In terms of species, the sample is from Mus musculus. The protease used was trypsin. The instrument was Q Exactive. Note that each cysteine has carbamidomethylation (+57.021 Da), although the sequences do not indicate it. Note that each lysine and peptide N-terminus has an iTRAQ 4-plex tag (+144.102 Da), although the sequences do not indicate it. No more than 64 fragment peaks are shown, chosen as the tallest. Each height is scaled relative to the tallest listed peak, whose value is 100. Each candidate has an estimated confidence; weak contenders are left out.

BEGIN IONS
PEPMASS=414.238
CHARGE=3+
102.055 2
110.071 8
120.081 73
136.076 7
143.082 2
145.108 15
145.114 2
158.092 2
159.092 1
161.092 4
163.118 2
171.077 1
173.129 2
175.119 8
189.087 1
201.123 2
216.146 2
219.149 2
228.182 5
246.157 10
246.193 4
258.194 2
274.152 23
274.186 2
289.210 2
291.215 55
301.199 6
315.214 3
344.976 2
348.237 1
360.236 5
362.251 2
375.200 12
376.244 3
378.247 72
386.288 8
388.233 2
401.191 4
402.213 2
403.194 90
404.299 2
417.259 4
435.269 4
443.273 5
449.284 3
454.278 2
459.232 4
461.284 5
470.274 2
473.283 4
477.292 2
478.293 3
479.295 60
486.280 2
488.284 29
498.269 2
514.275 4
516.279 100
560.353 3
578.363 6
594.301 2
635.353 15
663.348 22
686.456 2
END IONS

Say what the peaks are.
102.055 imm(E) | 120.081 imm(F) | 145.108 intact tag | 161.092 internal-TS-CO | 171.077 internal-TS-H2O | 173.129 internal-VT-CO | 189.087 internal-TS | 201.123 internal-VT | 246.157 a1 | 274.152 b1 | 274.186 y1-NH3 | 291.215 y1 | 360.236 y2-H2O | 375.200 a2 | 378.247 y2 | 403.194 b2 | 461.284 y3-H2O | 479.295 y3 | 488.284 a3 | 498.269 b3-H2O | 516.279 b3 | 560.353 y4-H2O | 578.363 y4 | 635.353 a4 | 663.348 b4

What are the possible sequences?
1) EELFVTSK	near certain

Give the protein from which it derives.
Aldo-keto reductase family 1 member A1 (Akr1a1, Q9JII6), residues 73 to 80; it is shared, with other genes numbering 1.